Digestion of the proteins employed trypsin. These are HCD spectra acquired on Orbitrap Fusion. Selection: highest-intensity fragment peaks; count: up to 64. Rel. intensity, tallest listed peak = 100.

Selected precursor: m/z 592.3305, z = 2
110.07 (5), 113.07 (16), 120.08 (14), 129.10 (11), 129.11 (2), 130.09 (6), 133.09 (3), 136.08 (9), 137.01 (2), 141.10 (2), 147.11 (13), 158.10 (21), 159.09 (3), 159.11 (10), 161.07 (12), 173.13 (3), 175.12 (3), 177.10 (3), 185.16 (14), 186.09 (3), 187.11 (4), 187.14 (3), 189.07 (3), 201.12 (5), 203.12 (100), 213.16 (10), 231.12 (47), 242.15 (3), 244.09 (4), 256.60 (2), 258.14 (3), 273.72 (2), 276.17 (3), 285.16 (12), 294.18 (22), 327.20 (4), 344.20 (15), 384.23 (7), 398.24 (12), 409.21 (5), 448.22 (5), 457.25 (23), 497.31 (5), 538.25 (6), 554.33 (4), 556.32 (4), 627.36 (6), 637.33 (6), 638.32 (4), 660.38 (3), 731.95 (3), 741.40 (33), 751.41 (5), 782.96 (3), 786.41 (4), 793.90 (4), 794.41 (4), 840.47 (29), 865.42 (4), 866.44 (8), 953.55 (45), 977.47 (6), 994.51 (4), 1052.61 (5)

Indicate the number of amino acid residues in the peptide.
The peptide has 10 residues.

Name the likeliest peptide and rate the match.
MVLVNAVYFK
Posterior probability: 0.99
Also possible: none found

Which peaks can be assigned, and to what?
203.12,a(2)
231.12,b(2)
953.55,y(8)
741.40,y(6)
840.47,y(7)
457.25,y(3)
294.18,y(2)
344.20,b(3)
185.16,int VL-CO
120.08,imm F
147.11,y(1)
285.16,int VNA
398.24,int LVNA
129.10,y(1)-H2O
213.16,int VL
136.08,imm Y
384.23,int VNAV
627.36,y(5)
130.09,y(1)-NH3
448.22,int NAVY
1052.61,y(9)
327.20,int LVN
556.32,y(4)
186.09,int NA
276.17,y(2)-H2O

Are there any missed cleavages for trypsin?
There are none.

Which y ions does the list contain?
y1, y2, y3, y4, y5, y6, y7, y8 and y9.

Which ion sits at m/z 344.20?
The peak at m/z 344.20 is b(3): the first 3 residues (MVL), charge 1+.

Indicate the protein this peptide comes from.
Serpin B7 (SERPINB7, O75635), residues 169 to 178; number of other genes with the same peptide: 1.